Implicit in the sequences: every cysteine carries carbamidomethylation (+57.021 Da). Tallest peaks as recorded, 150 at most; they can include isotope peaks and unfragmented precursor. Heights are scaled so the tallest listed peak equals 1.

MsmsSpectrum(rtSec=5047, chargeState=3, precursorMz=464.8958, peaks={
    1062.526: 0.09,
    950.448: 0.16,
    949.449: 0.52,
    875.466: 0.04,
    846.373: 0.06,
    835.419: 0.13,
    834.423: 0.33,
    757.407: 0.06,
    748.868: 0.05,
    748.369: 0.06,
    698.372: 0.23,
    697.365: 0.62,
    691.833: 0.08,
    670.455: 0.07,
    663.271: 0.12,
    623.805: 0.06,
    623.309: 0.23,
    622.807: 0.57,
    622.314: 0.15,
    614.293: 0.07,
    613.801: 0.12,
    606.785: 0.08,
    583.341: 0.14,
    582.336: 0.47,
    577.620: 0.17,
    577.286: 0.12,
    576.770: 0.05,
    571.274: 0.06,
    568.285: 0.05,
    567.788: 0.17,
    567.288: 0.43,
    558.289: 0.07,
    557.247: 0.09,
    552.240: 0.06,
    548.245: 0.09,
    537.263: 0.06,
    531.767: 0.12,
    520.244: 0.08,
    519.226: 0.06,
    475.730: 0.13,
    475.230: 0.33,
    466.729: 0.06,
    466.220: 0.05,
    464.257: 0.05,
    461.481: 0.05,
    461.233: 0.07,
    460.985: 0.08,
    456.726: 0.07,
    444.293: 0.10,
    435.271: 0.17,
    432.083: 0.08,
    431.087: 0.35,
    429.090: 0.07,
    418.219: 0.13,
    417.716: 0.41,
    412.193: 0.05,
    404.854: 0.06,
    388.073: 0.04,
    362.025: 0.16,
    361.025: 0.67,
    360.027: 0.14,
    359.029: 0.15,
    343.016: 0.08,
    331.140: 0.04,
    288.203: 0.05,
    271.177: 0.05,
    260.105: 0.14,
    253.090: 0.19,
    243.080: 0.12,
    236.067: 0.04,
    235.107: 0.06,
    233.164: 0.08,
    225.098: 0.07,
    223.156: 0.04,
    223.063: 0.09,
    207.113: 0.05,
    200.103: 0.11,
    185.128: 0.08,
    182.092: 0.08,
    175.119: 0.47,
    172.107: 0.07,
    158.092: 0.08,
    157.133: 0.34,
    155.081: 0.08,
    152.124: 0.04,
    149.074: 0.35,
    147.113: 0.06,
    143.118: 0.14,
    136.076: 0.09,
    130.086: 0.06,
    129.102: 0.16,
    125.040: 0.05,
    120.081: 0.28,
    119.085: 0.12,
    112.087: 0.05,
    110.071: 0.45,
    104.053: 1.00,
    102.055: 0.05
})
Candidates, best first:
- MQAIDHDFFIR 99%
Mods: none; Theoretical neutral mass: 1391.6656 Da; Precursor mass error: -0.0 ppm; Intensity explained: 62%; Backbone bonds with an ion: 9 of 10; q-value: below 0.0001; Protein match: Acyltransferase (BATR1942_14875, A0ABM5M1G0); Protein positions: 119-129; Precursor neutral mass: 1391.666 Da
Fragment assignments: 104.05 [M immonium] | 110.07 [H immonium] | 112.09 [R-NH3 immonium] | 120.08 [F immonium] | 157.13 [int(AI-CO)] | 158.09 [y1-NH3] | 172.11 [int(QA-CO)] | 175.12 [y1] | 185.13 [int(AI)] | 200.10 [int(QA)] | 225.10 [int(DH-CO)] | 243.08 [b2-NH3] | 253.09 [int(DH)] | 260.11 [b2] | 271.18 [y2-NH3] | 288.20 [y2] | 331.14 [b3] | 417.72 [y6++] | 418.22 [y6++ M+1] | 435.27 [y3] | 475.23 [y7++] | 475.73 [y7++ M+1] | 531.77 [y8++] | 558.29 [y9-H2O++] | 567.29 [y9++] | 567.79 [y9++ M+1] | 568.29 [y9++ M+2] | 582.34 [y4] | 583.34 [y4 M+1] | 622.31 [y10-H2O++] | 622.81 [y10-NH3++] | 623.31 [y10-NH3++ M+1] | 623.81 [y10-NH3++ M+2] | 697.37 [y5] | 698.37 [y5 M+1] | 834.42 [y6] | 835.42 [y6 M+1] | 949.45 [y7] | 950.45 [y7 M+1] | 1062.53 [y8]

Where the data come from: The origin of the sample is Bacillus atrophaeus ATCC 9372. Recorded for this sample: strain: ATCC 9372; material: spores; extract: SDS-PAGE single band, trypsin digest. Digestion was done with trypsin. The data come from Q Exactive HF.